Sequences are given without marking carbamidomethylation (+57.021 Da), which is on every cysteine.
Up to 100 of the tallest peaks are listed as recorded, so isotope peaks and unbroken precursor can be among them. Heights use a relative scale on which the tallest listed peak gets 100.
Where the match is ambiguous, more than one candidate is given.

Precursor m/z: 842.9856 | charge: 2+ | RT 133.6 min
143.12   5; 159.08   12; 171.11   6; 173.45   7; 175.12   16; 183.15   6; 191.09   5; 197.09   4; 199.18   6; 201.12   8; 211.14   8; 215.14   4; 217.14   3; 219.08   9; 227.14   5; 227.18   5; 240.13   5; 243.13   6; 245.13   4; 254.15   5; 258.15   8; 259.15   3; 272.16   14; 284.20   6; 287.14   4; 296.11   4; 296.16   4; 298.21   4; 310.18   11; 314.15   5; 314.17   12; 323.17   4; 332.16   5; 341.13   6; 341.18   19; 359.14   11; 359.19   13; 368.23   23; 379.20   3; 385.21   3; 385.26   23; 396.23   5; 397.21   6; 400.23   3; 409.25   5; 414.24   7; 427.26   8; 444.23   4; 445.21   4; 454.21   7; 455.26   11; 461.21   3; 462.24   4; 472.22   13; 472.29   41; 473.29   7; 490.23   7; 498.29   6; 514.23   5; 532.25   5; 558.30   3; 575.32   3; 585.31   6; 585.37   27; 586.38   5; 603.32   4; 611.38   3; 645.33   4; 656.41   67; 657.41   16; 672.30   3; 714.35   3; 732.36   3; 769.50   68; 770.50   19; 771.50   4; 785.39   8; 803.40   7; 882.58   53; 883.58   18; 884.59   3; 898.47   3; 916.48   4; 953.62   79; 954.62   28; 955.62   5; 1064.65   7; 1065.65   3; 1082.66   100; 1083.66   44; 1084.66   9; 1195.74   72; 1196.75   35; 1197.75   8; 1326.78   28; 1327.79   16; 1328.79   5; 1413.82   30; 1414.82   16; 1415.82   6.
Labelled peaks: 175.12 [y1]; 385.26 [y3]; 472.29 [y4]; 585.37 [y5]; 656.41 [y6]; 769.50 [y7]; 882.58 [y8]; 953.62 [y9]; 1082.66 [y10]; 1195.74 [y11]; 1326.78 [y12]; 1413.82 [y13]; 159.08 [b2]; 272.16 [b3]; 359.19 [b4]; 490.23 [b5]; 603.32 [b6]; 732.36 [b7]; 803.40 [b8]; 916.48 [b9]; 368.23 [y3-NH3]; 455.26 [y4-NH3]; 1064.65 [y10-H2O]; 254.15 [b3-H2O]; 341.18 [b4-H2O]; 472.22 [b5-H2O]; 585.31 [b6-H2O]; 714.35 [b7-H2O]; 785.39 [b8-H2O]; 898.47 [b9-H2O]; 462.24 [a5]; 575.32 [a6]; 143.12 [internal-GL-CO]; 171.11 [internal-GL]; 183.15 [internal-PL-CO]; 191.09 [internal-SM-CO]; 199.18 [internal-LI-CO]; 201.12 [internal-LS]; 211.14 [internal-PL]; 215.14 [internal-LE-CO]; 217.14 [internal-ML-CO]; 219.08 [internal-SM]; 227.18 [internal-LI]; 240.13 [internal-GLS-H2O]; 243.13 [internal-LE]; 245.13 [internal-ML]; 258.15 [internal-GLS]; 296.16 [internal-LEA-H2O]; 298.21 [internal-ALI]; 314.15 [internal-LSM-H2O]; 314.17 [internal-LEA]; 332.16 [internal-LSM]; 427.26 [internal-LEAL]; 445.21 [internal-MLEA]; 461.21 [internal-SMLE]; 259.15 [internal-GLS iso1]; 473.29 [y4 iso1]; 586.38 [y5 iso1]; 657.41 [y6 iso1]; 770.50 [y7 iso1]; 771.50 [y7 iso2]; 883.58 [y8 iso1]; 884.59 [y8 iso2]; 954.62 [y9 iso1]; 955.62 [y9 iso2]; 1065.65 [y10-H2O iso1]; 1083.66 [y10 iso1]; 1084.66 [y10 iso2]; 1196.75 [y11 iso1]; 1197.75 [y11 iso2]; 1327.79 [y12 iso1]; 1328.79 [y12 iso2]; 1414.82 [y13 iso1]; 1415.82 [y13 iso2]
Sequence: TGLSMLEALIALSPLR
Posterior probability: 70%
Lower-ranked matches: TGLSMLEALIAISPLR (25%)
These differ only by I and L, which have the same mass.
Observed mass: 1683.957 Da

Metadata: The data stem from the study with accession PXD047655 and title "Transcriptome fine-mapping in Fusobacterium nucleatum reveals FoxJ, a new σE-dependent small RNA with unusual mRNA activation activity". Derived from Fusobacterium nucleatum subsp. nucleatum ATCC 23726. Experimental condition: strain: ATCC 23726; material: cells; genome: NZ_CP028109.1. enzyme=trypsin. Tandem mass spectra were obtained on Orbitrap Fusion by means of HCD fragmentation.